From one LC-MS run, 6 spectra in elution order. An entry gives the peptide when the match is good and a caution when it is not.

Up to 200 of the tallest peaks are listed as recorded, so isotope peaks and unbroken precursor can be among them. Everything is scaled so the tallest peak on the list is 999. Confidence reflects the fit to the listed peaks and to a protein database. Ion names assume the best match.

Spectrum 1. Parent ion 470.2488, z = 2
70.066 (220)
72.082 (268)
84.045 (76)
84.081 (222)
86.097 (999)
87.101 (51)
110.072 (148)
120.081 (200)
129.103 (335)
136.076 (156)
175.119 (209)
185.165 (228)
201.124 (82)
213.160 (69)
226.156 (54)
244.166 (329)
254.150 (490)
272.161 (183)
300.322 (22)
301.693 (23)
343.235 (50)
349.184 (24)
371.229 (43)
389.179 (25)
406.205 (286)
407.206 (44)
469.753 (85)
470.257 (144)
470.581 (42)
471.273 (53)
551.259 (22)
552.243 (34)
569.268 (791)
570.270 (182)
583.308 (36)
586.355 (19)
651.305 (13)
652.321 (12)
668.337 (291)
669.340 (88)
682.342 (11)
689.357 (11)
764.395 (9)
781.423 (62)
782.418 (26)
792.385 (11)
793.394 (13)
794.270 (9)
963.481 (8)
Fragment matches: 72.082 is immonium V; 86.097 is immonium L/I; 87.101 is immonium L/I+i; 136.076 is immonium Y; 175.119 is y1; 185.165 is int LV-CO; 201.124 is int SL; 213.160 is int LV; 244.166 is a3; 254.150 is b3-H2O; 272.161 is b3; 343.235 is a4; 349.184 is y3; 371.229 is b4; 389.179 is y4-NH3; 406.205 is y4; 407.206 is y4+i; 551.259 is y5-H2O; 552.243 is y5-NH3; 569.268 is y5; 570.270 is y5+i; 651.305 is y6-NH3; 668.337 is y6; 669.340 is y6+i; 764.395 is y7-NH3; 781.423 is y7
Best match: ASLVYGSSR (almost certain)

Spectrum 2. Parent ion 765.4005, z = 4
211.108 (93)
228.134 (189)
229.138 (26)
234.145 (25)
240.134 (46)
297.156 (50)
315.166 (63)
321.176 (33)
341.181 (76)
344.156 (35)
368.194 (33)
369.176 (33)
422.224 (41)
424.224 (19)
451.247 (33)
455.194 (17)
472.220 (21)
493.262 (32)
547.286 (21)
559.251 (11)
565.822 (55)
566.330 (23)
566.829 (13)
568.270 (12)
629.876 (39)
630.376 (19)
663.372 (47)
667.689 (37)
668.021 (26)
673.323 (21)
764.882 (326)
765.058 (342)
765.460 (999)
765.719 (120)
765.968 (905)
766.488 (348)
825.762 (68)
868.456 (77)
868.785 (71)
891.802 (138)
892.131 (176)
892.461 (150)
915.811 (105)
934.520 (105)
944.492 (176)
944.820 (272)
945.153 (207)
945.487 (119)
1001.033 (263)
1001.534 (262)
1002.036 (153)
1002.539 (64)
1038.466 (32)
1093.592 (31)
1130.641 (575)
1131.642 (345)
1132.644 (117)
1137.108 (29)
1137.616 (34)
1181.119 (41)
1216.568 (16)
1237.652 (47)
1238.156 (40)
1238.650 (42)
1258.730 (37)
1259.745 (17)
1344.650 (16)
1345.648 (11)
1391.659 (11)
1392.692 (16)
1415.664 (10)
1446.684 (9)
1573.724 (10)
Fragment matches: 211.108 is b2-NH3; 228.134 is b2; 229.138 is b2+i; 234.145 is y2; 240.134 is int PAA; 297.156 is b3-H2O; 315.166 is b3; 321.176 is y3; 344.156 is int NSAA; 368.194 is b4-H2O; 369.176 is b4-NH3; 422.224 is y4; 493.262 is y5; 565.822 is y12²⁺; 568.270 is b6-NH3; 629.876 is y13²⁺; 630.376 is y13²⁺+i; 663.372 is y7; 667.689 is y21³⁺; 668.021 is y21³⁺+i; 891.802 is y28³⁺; 892.131 is y28³⁺+i; 892.461 is y28³⁺+2i; 934.520 is y10; 944.492 is y30³⁺; 944.820 is y30³⁺+i; 945.153 is y30³⁺+2i; 945.487 is y30³⁺+3i; 1001.033 is y21²⁺; 1001.534 is y21²⁺+i; 1002.036 is y21²⁺+2i; 1002.539 is y21²⁺+3i; 1093.592 is y23²⁺; 1130.641 is y12; 1131.642 is y12+i; 1132.644 is y12+2i; 1137.108 is y24²⁺; 1137.616 is y24²⁺+i; 1237.652 is y26²⁺; 1238.156 is y26²⁺+i; 1238.650 is y26²⁺+2i; 1258.730 is y13; 1259.745 is y13+i
Best match: LNSAAQNSSGKPAASSSNQKPVGLTGLATSSK (highly likely)

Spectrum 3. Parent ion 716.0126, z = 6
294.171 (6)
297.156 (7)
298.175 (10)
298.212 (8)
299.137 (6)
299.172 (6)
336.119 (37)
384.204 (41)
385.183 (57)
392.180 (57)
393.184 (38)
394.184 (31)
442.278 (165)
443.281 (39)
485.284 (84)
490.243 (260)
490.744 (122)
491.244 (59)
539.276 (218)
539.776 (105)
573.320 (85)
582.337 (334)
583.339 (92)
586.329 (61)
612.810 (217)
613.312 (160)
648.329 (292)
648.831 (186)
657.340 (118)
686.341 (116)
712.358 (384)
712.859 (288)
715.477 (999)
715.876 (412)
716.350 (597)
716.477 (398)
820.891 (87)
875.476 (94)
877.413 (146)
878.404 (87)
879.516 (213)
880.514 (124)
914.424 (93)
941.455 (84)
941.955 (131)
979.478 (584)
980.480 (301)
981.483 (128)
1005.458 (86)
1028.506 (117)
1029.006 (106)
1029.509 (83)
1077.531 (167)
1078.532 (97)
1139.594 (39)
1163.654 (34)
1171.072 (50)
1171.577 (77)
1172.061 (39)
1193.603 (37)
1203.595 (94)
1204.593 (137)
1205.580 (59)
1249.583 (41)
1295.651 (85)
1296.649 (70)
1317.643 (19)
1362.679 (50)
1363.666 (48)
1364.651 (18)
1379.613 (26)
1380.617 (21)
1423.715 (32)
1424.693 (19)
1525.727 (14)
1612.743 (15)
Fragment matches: 336.119 is int YGD; 384.204 is y7²⁺; 442.278 is y4; 443.281 is y4+i; 490.243 is y9²⁺; 490.744 is y9²⁺+i; 491.244 is y9²⁺+2i; 539.276 is b10²⁺; 539.776 is b10²⁺+i; 573.320 is y5; 612.810 is b11²⁺; 613.312 is b11²⁺+i; 648.329 is b12²⁺; 648.831 is b12²⁺+i; 712.358 is b13²⁺; 712.859 is b13²⁺+i; 979.478 is y9; 980.480 is y9+i; 981.483 is y9+2i; 1028.506 is y19²⁺; 1029.006 is y19²⁺+i; 1029.509 is y19²⁺+2i; 1171.072 is y22²⁺; 1171.577 is y22²⁺+i; 1193.603 is y11; 1295.651 is b12; 1296.649 is b12+i; 1423.715 is b13
Best match: NGLHRPVSTDFAQYNSYGDISGGVRDYQTLPDGHMPAVR (highly likely)

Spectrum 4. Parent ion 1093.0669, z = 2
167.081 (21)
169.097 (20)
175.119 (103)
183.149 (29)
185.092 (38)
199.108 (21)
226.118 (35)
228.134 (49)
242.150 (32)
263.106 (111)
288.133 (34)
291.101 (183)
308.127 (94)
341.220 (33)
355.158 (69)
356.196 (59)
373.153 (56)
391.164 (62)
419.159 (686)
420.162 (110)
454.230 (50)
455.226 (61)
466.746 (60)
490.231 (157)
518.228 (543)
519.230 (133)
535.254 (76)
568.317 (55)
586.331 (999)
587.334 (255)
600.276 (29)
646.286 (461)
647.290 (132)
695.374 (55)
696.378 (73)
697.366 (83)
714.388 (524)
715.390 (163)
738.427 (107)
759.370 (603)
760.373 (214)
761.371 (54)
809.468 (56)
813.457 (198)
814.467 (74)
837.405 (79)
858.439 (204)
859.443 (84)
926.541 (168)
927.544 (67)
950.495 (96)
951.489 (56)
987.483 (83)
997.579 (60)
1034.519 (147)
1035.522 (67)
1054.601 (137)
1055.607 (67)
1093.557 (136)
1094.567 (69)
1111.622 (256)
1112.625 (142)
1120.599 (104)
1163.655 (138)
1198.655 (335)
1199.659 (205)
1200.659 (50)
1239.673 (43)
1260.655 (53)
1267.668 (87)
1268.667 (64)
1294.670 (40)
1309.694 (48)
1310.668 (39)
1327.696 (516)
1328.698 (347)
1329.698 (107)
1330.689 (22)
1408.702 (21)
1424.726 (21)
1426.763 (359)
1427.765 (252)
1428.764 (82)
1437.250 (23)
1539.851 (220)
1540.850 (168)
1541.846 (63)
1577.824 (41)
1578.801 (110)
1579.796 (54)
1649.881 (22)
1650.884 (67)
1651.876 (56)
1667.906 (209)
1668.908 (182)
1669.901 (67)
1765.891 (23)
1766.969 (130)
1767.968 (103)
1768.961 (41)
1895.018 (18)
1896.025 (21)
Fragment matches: 175.119 is y1; 646.286 is b6; 647.290 is b6+i; 695.374 is b7-CH4SO; 759.370 is b7; 760.373 is b7+i; 761.371 is b7+2i; 858.439 is b8; 859.443 is b8+i; 1309.694 is y11-H2O; 1310.668 is y11-NH3; 1327.696 is y11; 1328.698 is y11+i; 1329.698 is y11+2i; 1426.763 is y12; 1427.765 is y12+i; 1428.764 is y12+2i; 1539.851 is y13; 1540.850 is y13+i; 1541.846 is y13+2i
Best match: M[Oxidation]NTSPVLVTVM[Oxidation]LLFMLGMR (about even); else M[Oxidation]NTSPVLVTVMLLFM[Oxidation]LGMR (less likely); else M[Oxidation]NTSPVLVTVMLLFMLGM[Oxidation]R (less likely)

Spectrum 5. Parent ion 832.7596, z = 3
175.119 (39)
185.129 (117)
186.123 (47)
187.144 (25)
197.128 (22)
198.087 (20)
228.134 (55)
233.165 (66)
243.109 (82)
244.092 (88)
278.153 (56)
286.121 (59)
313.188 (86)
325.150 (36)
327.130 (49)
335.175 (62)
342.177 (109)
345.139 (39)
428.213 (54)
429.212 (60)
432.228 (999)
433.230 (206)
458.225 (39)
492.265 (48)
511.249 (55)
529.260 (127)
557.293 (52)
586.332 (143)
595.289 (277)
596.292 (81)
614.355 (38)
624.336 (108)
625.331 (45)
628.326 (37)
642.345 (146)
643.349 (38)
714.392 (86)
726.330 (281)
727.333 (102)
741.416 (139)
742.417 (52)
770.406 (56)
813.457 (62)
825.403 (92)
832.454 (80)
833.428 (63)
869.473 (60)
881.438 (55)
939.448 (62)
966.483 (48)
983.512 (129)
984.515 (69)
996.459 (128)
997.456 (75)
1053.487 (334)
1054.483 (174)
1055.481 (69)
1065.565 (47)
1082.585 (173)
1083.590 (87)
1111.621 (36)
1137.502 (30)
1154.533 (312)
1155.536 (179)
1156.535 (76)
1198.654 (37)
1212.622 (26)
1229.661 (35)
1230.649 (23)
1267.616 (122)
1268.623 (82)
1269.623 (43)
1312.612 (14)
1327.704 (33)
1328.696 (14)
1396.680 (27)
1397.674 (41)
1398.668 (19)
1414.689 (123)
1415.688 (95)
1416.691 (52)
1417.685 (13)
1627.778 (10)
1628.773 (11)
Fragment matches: 185.129 is b2; 228.134 is int VQ; 243.109 is int QN; 244.092 is int QD; 278.153 is y2; 286.121 is int PGM; 313.188 is b3; 327.130 is int QDT-H2O; 335.175 is y3; 342.177 is int VQN; 345.139 is int QDT; 428.213 is b4; 432.228 is y4; 433.230 is y4+i; 458.225 is int IQDT; 511.249 is b5-H2O; 529.260 is b5; 595.289 is y5; 596.292 is y5+i; 614.355 is a6; 624.336 is b6-H2O; 642.345 is b6; 643.349 is b6+i; 726.330 is y6; 727.333 is y6+i; 741.416 is b7; 742.417 is b7+i; 825.403 is y7; 869.473 is b8; 939.448 is y8; 966.483 is b9-NH3; 983.512 is b9; 984.515 is b9+i; 996.459 is y9; 997.456 is y9+i; 1053.487 is y10; 1054.483 is y10+i; 1055.481 is y10+2i; 1065.565 is b10-NH3; 1082.585 is b10; 1083.590 is b10+i; 1137.502 is y11-NH3; 1154.533 is y11; 1155.536 is y11+i; 1156.535 is y11+2i; 1212.622 is b11-NH3; 1229.661 is b11; 1267.616 is y12; 1268.623 is y12+i; 1269.623 is y12+2i; 1396.680 is y13-H2O; 1397.674 is y13-NH3; 1398.668 is y13-NH3+i; 1414.689 is y13; 1415.688 is y13+i; 1416.691 is y13+2i; 1417.685 is y13+3i; 1627.778 is y15; 1628.773 is y15+i
Best match: AIQDTLVQNVFLTGGNVMYPGMK (almost certain)

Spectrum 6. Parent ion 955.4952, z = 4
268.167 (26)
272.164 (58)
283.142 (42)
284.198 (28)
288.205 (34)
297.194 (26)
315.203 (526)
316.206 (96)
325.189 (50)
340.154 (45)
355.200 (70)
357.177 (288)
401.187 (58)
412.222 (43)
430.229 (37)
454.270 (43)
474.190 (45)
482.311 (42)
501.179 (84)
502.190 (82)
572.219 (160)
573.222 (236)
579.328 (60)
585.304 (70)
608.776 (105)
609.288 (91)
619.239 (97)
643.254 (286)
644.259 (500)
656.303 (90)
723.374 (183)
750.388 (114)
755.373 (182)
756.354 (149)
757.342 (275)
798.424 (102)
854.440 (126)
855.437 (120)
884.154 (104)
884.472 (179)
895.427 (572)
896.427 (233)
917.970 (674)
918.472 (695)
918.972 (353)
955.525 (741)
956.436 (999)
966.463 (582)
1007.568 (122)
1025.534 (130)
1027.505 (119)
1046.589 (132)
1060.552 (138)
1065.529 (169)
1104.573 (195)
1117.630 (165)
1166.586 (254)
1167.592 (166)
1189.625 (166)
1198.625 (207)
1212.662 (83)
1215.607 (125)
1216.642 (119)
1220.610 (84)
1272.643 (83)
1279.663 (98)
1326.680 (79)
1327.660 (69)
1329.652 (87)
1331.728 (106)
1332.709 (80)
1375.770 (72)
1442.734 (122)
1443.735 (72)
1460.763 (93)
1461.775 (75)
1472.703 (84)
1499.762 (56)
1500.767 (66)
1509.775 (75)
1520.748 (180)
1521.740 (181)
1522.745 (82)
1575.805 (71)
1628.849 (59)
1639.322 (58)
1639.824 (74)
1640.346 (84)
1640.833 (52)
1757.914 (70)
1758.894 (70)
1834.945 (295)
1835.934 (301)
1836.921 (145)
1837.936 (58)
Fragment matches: 284.198 is int LIG; 297.194 is y3-H2O; 315.203 is y3; 316.206 is y3+i; 325.189 is int LPN; 340.154 is b3-NH3; 357.177 is b3; 412.222 is y4-H2O; 430.229 is y4; 608.776 is b10²⁺; 619.239 is int PNYED; 750.388 is b13²⁺; 798.424 is b14-NH3²⁺; 917.970 is y16²⁺; 918.472 is y16²⁺+i; 918.972 is y16²⁺+2i; 1046.589 is y9; 1060.552 is y19²⁺; 1117.630 is y10; 1329.652 is b11; 1331.728 is y12; 1442.734 is b12; 1443.735 is b12+i; 1460.763 is y13; 1461.775 is y13+i; 1499.762 is b13; 1500.767 is b13+i; 1834.945 is y16; 1835.934 is y16+i
Best match: NIEMTQEDVRLIGLSATLPNYEDVATFLRVDPAK (highly likely)

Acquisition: The origin of the sample is Mus musculus. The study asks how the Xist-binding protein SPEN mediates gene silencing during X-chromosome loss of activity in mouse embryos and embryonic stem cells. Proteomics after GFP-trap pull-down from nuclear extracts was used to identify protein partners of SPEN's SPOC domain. Digestion protease: trypsin. Tandem mass spectra were obtained on Q Exactive HF-X by means of HCD fragmentation.